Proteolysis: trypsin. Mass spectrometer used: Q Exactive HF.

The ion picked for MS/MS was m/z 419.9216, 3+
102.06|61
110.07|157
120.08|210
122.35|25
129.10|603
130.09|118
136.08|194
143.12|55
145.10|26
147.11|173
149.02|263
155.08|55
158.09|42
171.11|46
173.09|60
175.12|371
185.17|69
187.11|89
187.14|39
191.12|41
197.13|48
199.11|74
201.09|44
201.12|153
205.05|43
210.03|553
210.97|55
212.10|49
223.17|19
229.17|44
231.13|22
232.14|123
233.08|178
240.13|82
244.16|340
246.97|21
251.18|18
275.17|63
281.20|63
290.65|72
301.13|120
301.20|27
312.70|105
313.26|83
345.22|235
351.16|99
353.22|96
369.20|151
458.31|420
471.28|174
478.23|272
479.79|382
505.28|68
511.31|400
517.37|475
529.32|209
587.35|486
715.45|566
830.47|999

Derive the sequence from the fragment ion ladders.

Neutral mass 1256.743 Da (precursor m/z 419.9216, 3+).

For the y series, read from the C-terminus and start from water plus a proton (19.018):
y1 175.12: +156.10 = R
y2 232.14: +57.02 = G
y3 345.22: +113.08 = L/I
y4 458.31: +113.09 = L/I
y5 587.35: +129.04 = E
y6 715.45: +128.10 = K
y7 830.47: +115.02 = D
Taking the last y ion from MH+ leaves 427.28 = residues left unassigned

Partial sequence: <gap 427.28>DKELLGR. Any L could be I.

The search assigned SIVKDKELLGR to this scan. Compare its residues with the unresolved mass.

427.28: SIVK, 427.279 by calculation
Peptide mass: 1256.745 Da (calculated).

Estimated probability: 0.99
Marked peaks: y1 = 175.12, y2 = 232.14, y3 = 345.22, y4 = 458.31, y5 = 587.35, y6 = 715.45, y7 = 830.47, y8^2 = 479.79, y9^2 = 529.32, b2 = 201.12, y1-NH3 = 158.09, LG-CO internal = 143.12, LG internal = 171.11, imm. E = 102.06